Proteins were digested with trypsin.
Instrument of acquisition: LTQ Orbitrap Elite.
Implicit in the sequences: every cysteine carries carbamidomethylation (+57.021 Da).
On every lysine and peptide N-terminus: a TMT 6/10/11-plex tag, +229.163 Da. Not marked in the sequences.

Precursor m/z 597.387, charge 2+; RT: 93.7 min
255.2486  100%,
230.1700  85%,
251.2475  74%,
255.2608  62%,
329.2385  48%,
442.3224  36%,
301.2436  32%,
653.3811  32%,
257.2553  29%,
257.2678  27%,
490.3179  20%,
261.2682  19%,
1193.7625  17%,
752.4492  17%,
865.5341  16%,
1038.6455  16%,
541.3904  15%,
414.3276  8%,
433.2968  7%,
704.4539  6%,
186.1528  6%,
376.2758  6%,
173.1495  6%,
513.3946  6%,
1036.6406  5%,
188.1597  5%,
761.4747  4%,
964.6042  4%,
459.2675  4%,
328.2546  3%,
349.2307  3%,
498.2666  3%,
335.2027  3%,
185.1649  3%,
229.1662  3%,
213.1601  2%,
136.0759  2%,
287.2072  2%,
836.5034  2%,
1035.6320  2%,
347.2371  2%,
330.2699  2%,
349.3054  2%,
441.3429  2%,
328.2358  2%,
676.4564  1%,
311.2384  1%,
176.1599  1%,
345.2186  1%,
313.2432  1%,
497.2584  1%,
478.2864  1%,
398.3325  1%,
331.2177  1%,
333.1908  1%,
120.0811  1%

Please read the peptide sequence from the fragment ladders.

With m/z 597.387 and charge 2+, the precursor has a neutral mass of 1192.759 Da.

y ions, from the C-terminus, starting at water plus a proton (19.018):
y1 376.2758: +357.2580 = K(+229.16)
y2 433.2968: +57.0210 = G
y3 490.3179: +57.0211 = G
y4 653.3811: +163.0632 = Y
y5 752.4492: +99.0681 = V
y6 865.5341: +113.0849 = L/I
Subtracting the last y ion from MH+: 328.23 = V with the terminal +229.16

With a proton (1.007) as the starting point, the b ladder from the N-terminus reads:
b1 329.2385: +328.2312 = V with the terminal +229.16
b2 442.3224: +113.0839 = L/I
b3 541.3904: +99.0680 = V
b4 704.4539: +163.0635 = Y
b5 761.4747: +57.0208 = G
(MH+ - H2O) less the final b ion: 414.28 = tentatively G + K(+229.16), order unknown

Peptide: VIVYGGK | calculated mass: 1192.759 Da. Telling L from I takes more than these masses.

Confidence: secure, 99%
Fragment annotation: 230.1700 (tag ion), 329.2385 (b1), 442.3224 (b2), 301.2436 (a1), 653.3811 (y4), 490.3179 (y3), 1193.7625 (precursor), 752.4492 (y5), 865.5341 (y6), 541.3904 (b3), 414.3276 (a2), 433.2968 (y2), 704.4539 (b4), 376.2758 (y1), 513.3946 (a3), 761.4747 (b5), 136.0759 (imm Y), 676.4564 (a4)